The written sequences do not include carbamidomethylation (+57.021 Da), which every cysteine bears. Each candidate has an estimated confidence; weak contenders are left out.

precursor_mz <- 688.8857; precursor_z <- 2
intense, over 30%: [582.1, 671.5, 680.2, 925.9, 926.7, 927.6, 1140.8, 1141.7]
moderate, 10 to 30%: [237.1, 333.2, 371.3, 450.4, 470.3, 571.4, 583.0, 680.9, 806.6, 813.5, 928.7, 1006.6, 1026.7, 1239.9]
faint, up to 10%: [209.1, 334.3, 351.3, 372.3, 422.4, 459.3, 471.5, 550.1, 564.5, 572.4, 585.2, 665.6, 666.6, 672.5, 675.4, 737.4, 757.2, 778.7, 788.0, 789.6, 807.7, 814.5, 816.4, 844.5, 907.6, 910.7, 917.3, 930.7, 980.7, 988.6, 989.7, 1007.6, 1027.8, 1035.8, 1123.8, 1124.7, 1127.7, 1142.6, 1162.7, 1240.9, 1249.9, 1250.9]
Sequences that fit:
1. HVNVNEITVRPV (prob. 0.99)
PTMs: none | Elemental formula: C60H101N19O18 | Calculated monoisotopic mass: 1375.7572 Da | Explained intensity: 72% | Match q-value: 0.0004 | Measured neutral mass: 1375.757 Da
Interpreted peaks: y10 1140.8; b10^2+ 582.1; y10 iso1 1141.7; precursor-18^2+ 680.2; y8 927.6; y5 571.4; y8 iso1 928.7; b2 237.1; y9 1026.7; b3-18 333.2; y3 371.3; y4 470.3; y11 1239.9; y7 813.5; b9 1006.6; b4 450.4; b7 806.6; a2 209.1; y9 iso1 1027.8; b5 564.5; y5 iso1 572.4; y6-18 666.6; y11 iso1 1240.9; b6-18 675.4; a4 422.4; y10-17 1123.8; b8 907.6; y7 iso1 814.5; b10 1162.7; b9-18 988.6; b9 iso1 1007.6; b3 351.3; b7 iso1 807.7; b7-17 789.6; y4 iso1 471.5; y10-17 iso1 1124.7; y3 iso1 372.3

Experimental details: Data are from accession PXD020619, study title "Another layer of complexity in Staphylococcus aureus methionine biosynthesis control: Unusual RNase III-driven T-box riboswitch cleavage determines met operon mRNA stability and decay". The sample derives from Staphylococcus aureus subsp. aureus str. Newman. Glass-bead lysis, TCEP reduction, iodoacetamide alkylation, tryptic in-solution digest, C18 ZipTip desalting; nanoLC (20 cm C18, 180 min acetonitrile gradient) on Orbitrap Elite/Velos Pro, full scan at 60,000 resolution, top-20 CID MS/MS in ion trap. Sample conditions: strain: Newman; material: cells; medium: chemically defined medium without methionine; treatment: methionine addition after methionine deprivation; dose: 10 mM methionine. For digestion, trypsin was used. Fragment tolerance: 0.5 m/z.